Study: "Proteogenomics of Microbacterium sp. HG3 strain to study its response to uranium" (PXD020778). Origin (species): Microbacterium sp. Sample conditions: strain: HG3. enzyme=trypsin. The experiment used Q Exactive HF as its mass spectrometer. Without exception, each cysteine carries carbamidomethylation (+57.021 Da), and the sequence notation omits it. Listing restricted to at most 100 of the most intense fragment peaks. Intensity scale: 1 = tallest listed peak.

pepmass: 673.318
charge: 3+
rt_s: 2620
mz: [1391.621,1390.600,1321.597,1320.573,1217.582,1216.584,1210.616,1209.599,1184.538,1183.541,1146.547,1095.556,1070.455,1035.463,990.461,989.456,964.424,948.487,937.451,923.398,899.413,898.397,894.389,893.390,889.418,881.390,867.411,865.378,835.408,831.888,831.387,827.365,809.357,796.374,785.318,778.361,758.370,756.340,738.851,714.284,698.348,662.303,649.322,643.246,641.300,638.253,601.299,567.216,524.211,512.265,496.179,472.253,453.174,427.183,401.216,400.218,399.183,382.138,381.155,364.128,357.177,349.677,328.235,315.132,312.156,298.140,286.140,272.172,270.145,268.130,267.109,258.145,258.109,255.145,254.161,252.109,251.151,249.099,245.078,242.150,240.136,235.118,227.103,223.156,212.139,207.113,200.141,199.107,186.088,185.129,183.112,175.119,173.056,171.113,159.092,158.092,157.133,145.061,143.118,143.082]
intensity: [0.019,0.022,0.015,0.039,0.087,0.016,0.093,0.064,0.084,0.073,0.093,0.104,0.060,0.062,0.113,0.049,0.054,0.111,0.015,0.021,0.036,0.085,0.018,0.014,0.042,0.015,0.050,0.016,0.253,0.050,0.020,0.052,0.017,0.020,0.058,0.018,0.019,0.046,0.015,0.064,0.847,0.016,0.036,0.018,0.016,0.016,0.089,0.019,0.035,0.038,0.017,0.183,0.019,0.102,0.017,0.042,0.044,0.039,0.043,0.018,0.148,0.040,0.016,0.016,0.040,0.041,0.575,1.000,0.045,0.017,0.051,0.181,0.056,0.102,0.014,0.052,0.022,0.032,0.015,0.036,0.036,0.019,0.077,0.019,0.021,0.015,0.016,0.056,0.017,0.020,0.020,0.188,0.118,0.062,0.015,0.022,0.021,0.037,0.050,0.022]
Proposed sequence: DGLAADEHNFLHPEAEPR, 0.99
Modified residues: none; Formula: C87H128N26O30; Calculated monoisotopic mass: 2016.9290 Da; Share of listed intensity explained: 74%; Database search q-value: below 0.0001; Precursor neutral mass: 2016.932 Da; Stretches of unproven order: D1-G2, A5-H8
Explained peaks: 175.119 [y1], 272.172 [y2], 401.216 [y3], 472.253 [y4], 601.299 [y5], 698.348 [y6], 349.677 [y6(2+)], 835.408 [y7], 948.487 [y8], 1095.556 [y9], 1209.599 [y10], 831.387 [y14(2+)], 173.056 [b2], 286.140 [b3], 357.177 [b4], 1070.455 [b10], 1183.541 [b11], 158.092 [y1-NH3], 254.161 [y2-H2O], 255.145 [y2-NH3], 268.130 [b3-H2O], 865.378 [b16-NH3(2+)], 145.061 [a2], 258.145 [a3], 143.082 [internal-AA], 143.118 [internal-GL-CO], 157.133 [internal-LA-CO], 171.113 [internal-GL], 185.129 [internal-LA], 199.107 [internal-PE-CO], 223.156 [internal-LH-CO], 227.103 [internal-PE], 235.118 [internal-HP], 242.150 [internal-GLA], 245.078 [internal-DE], 249.099 [internal-EH-H2O], 251.151 [internal-LH], 252.109 [internal-HN], 258.109 [internal-AAD], 267.109 [internal-EH], 298.140 [internal-PEA], 364.128 [internal-DEH-H2O], 381.155 [internal-EHN], 382.138 [internal-DEH], 427.183 [internal-PEAE], 453.174 [internal-ADEH], 496.179 [internal-DEHN], 512.265 [internal-HNFL], 1184.538 [b11+i]